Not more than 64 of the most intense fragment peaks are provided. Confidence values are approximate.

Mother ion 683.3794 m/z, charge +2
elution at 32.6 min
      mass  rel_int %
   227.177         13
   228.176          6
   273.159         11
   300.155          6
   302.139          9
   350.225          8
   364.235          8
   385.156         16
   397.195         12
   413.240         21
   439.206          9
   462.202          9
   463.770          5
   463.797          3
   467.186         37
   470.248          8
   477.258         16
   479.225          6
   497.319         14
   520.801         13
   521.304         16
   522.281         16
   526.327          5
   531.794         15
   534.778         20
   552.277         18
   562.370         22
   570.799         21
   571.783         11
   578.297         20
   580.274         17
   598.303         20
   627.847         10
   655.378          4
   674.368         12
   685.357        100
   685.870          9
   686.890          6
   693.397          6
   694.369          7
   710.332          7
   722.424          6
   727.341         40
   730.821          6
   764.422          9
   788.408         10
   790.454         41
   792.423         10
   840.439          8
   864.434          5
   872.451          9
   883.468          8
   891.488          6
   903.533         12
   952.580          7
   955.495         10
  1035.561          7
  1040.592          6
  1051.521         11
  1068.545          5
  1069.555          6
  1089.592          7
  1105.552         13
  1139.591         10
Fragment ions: y(4) at 470.248, y(5) +Q at 598.303, y(6) +E at 727.341, y(7) +I at 840.439, y(8)++ +L at 477.258, y(9) +D at 1068.545, y(9)++ at 534.778, y(10) +A at 1139.591, b(2) +IL at 227.177, b(4) +AD at 413.240, b(5) +L at 526.327, y(6)-NH3 at 710.332, y(9)-NH3 at 1051.521, precursor-H2O++ at 674.368, internal-LAD at 300.155, y(9) M+1 at 1069.555
Possible peptides:
* ILADLIEQHTGR (99%)
Monoisotopic mass: 1364.7412 Da | Precursor error: +2.2 ppm | Bond coverage: 7 of 11 | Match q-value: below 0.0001 | Organism: Brucella abortus | Neutral mass: 1364.744 Da

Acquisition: The sample is from Brucella abortus. Recorded for this sample: material: cell lysate; extract: Strep-tag affinity pull-down of MpcA (MagStrep XT beads). The digesting enzyme was trypsin. Spectra from timsTOF Pro.